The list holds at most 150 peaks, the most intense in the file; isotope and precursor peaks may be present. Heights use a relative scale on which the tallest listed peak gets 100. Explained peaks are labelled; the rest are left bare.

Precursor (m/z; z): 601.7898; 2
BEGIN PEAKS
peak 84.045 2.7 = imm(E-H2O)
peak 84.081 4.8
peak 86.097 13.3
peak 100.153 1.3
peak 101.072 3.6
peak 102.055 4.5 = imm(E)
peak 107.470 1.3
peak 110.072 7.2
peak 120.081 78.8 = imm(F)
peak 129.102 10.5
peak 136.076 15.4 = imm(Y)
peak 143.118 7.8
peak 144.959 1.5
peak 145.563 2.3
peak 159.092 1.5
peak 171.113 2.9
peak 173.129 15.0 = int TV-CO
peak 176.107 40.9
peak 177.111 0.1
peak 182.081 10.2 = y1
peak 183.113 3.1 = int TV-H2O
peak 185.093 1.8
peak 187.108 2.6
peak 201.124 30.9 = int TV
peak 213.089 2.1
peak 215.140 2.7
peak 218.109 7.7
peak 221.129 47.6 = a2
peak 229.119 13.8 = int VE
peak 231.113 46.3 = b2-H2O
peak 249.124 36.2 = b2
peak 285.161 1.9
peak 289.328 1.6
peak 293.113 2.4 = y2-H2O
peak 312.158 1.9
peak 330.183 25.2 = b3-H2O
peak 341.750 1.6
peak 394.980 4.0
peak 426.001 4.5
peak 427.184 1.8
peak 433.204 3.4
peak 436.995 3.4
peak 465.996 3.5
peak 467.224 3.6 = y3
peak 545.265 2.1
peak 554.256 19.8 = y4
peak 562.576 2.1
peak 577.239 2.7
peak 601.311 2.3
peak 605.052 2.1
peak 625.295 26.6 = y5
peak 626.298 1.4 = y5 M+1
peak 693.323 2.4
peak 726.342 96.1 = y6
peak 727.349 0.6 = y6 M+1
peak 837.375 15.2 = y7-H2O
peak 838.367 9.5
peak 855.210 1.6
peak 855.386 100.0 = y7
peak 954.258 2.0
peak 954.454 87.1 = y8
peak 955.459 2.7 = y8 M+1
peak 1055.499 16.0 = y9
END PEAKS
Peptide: FTVETASREY - 99%
Formula: C53H79N13O19 | Calculated monoisotopic mass: 1201.5615 Da | Error: +2.9 ppm | Cleavages seen: 8 of 9 | From protein: DNA topoisomerase 2-alpha (TOP2A, P11388) | Residues: 177-186 | Protein's organism: Homo sapiens | Observed mass: 1201.565 Da | Residues the ladder does not order: R8-E9

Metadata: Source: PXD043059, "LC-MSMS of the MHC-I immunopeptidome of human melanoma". Taxonomy: Homo sapiens. Conditions of this sample: extract: MHC class I immunoprecipitated peptides. No digest: the peptides were measured without adding a protease. Instrument for these spectra: orbitrap.